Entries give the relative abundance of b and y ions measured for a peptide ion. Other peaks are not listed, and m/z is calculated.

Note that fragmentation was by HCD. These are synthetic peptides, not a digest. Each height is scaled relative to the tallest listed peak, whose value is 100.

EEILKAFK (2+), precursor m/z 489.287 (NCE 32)
147.113 -> 49 [y1];
259.092 -> 57 [b2];
294.181 -> 44 [y2];
303.702 -> 7 [y5++];
360.244 -> 20 [y6++];
365.218 -> 75 [y3];
372.177 -> 13 [b3];
424.766 -> 6 [y7++];
485.261 -> 2 [b4];
493.313 -> 79 [y4];
606.397 -> 100 [y5];
684.393 -> 7 [b6];
719.481 -> 63 [y6];
831.461 -> 6 [b7];
848.524 -> 10 [y7]

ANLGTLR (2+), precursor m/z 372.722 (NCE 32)
175.119 -> 41 [y1];
186.087 -> 53 [b2];
288.203 -> 10 [y2];
299.171 -> 2 [b3];
389.251 -> 26 [y3];
446.272 -> 100 [y4];
559.356 -> 65 [y5];
673.399 -> 9 [y6]

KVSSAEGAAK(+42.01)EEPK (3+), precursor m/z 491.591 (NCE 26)
147.113 -> 5 [y1];
187.108 -> 2 [y3++];
228.171 -> 3 [b2];
244.166 -> 44 [y2];
301.661 -> 13 [b6++];
315.203 -> 3 [b3];
330.172 -> 16 [b7++];
336.682 -> 20 [y5++];
365.690 -> 8 [b8++];
372.200 -> 52 [y6++];
373.208 -> 7 [y3];
401.209 -> 2 [b9++];
402.235 -> 5 [b4];
407.719 -> 18 [y7++];
436.230 -> 13 [y8++];
473.272 -> 32 [b5];
486.261 -> 4 [b10++];
500.751 -> 2 [y9++];
502.251 -> 55 [y4];
550.783 -> 3 [b11++];
602.314 -> 21 [b6];
615.304 -> 1 [b12++];
659.336 -> 74 [b7];
672.356 -> 73 [y5];
730.373 -> 43 [b8];
743.393 -> 100 [y6];
801.410 -> 13 [b9];
814.430 -> 12 [y7];
871.452 -> 33 [y8];
971.516 -> 3 [b10];
1000.495 -> 2 [y9]

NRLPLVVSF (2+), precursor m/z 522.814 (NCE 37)
166.086 -> 49 [y1];
241.148 -> 3 [b4++];
253.118 -> 51 [y2];
271.151 -> 7 [b2];
297.690 -> 1 [b5++];
347.224 -> 2 [b6++];
352.187 -> 1 [y3];
384.235 -> 12 [b3];
594.372 -> 56 [b5];
693.441 -> 100 [b6];
792.509 -> 27 [b7];
879.541 -> 5 [b8]

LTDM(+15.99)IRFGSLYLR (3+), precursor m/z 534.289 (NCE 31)
175.119 -> 9 [y1];
215.139 -> 13 [b2];
288.203 -> 2 [y2];
451.266 -> 4 [y3];
477.201 -> 1 [b4];
506.290 -> 7 [y8++];
562.832 -> 9 [y9++];
564.350 -> 2 [y4];
636.350 -> 16 [y10++];
651.382 -> 2 [y5];
693.864 -> 85 [y11++];
708.404 -> 4 [y6];
744.387 -> 100 [y12++];
855.472 -> 3 [y7]

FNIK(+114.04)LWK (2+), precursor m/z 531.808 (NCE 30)
147.113 -> 38 [y1];
262.119 -> 100 [b2];
333.192 -> 49 [y2];
375.203 -> 8 [b3];
401.253 -> 10 [y5++];
446.276 -> 37 [y3];
458.274 -> 6 [y6++];
617.341 -> 6 [b4];
688.414 -> 70 [y4];
730.425 -> 8 [b5];
801.498 -> 67 [y5];
915.541 -> 35 [y6]

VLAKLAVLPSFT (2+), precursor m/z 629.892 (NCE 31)
120.066 -> 7 [y1];
213.160 -> 20 [b2];
267.134 -> 43 [y2];
284.197 -> 11 [b3];
354.166 -> 5 [y3];
404.786 -> 4 [b8++];
412.292 -> 13 [b4];
451.219 -> 81 [y4];
453.313 -> 2 [b9++];
525.376 -> 31 [b5];
564.303 -> 18 [y5];
596.413 -> 48 [b6];
695.481 -> 63 [b7];
808.565 -> 100 [b8];
992.650 -> 16 [b10];
1046.625 -> 7 [y10]

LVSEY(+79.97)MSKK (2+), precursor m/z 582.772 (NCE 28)
147.113 -> 7 [y1];
213.160 -> 24 [b2];
275.208 -> 2 [y2];
362.240 -> 2 [y3];
476.696 -> 31 [y7++];
493.280 -> 2 [y4];
526.230 -> 13 [y8++];
736.310 -> 10 [y5];
865.353 -> 7 [y6];
890.337 -> 2 [b7];
952.385 -> 100 [y7];
1051.453 -> 5 [y8]

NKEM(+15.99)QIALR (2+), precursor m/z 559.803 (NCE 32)
175.119 -> 32 [y1];
243.145 -> 34 [b2];
288.203 -> 12 [y2];
359.240 -> 39 [y3];
372.188 -> 30 [b3];
438.734 -> 1 [y7++];
472.324 -> 26 [y4];
502.781 -> 65 [y8++];
519.223 -> 4 [b4];
600.383 -> 33 [y5];
647.282 -> 4 [b5];
747.418 -> 60 [y6];
760.366 -> 4 [b6];
831.403 -> 4 [b7];
876.461 -> 100 [y7];
944.487 -> 4 [b8]

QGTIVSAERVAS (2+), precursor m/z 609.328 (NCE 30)
106.050 -> 2 [y1];
177.087 -> 3 [y2];
186.087 -> 13 [b2];
287.135 -> 18 [b3];
400.219 -> 7 [b4];
409.722 -> 1 [y8++];
432.257 -> 5 [y4];
471.754 -> 2 [b9++];
499.287 -> 3 [b5];
521.288 -> 2 [b10++];
556.807 -> 4 [b11++];
561.299 -> 9 [y5];
632.336 -> 19 [y6];
719.368 -> 100 [y7];
818.437 -> 64 [y8];
931.521 -> 17 [y9];
1032.568 -> 11 [y10];
1089.590 -> 6 [y11]

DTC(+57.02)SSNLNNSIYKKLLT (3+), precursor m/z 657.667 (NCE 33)
120.066 -> 73 [y1];
217.082 -> 100 [b2];
233.150 -> 44 [y2];
346.234 -> 4 [y3];
377.113 -> 21 [b3];
383.247 -> 10 [y6++];
464.145 -> 4 [b4];
474.329 -> 39 [y4];
483.305 -> 4 [y8++];
540.327 -> 10 [y9++];
597.348 -> 31 [y10++];
602.424 -> 26 [y5];
653.890 -> 22 [y11++];
710.912 -> 22 [y12++];
754.428 -> 49 [y13++];
765.487 -> 36 [y6];
797.944 -> 69 [y14++];
877.959 -> 38 [y15++];
965.603 -> 9 [y8];
1079.646 -> 11 [y9];
1193.689 -> 17 [y10]

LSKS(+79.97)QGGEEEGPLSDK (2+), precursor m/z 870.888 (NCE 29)
147.113 -> 31 [y1];
262.140 -> 39 [y2];
329.218 -> 65 [b3];
349.172 -> 76 [y3];
496.217 -> 9 [b4];
559.309 -> 50 [y5];
616.330 -> 100 [y6];
745.373 -> 32 [y7];
770.830 -> 46 [y14++];
814.346 -> 38 [y15++];
874.415 -> 34 [y8];
1060.479 -> 32 [y10];
1117.501 -> 93 [y11];
1125.446 -> 14 [b10];
1245.559 -> 26 [y12]

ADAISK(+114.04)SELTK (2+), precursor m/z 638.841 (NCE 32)
147.113 -> 13 [y1];
187.071 -> 22 [b2];
248.160 -> 11 [y2];
258.108 -> 44 [b3];
361.245 -> 4 [y3];
371.193 -> 4 [b4];
453.748 -> 10 [y7++];
458.225 -> 3 [b5];
490.287 -> 7 [y4];
510.290 -> 6 [y8++];
545.809 -> 4 [y9++];
577.319 -> 23 [y5];
787.394 -> 3 [b7];
819.457 -> 23 [y6];
906.489 -> 100 [y7];
1019.573 -> 21 [y8];
1090.610 -> 10 [y9]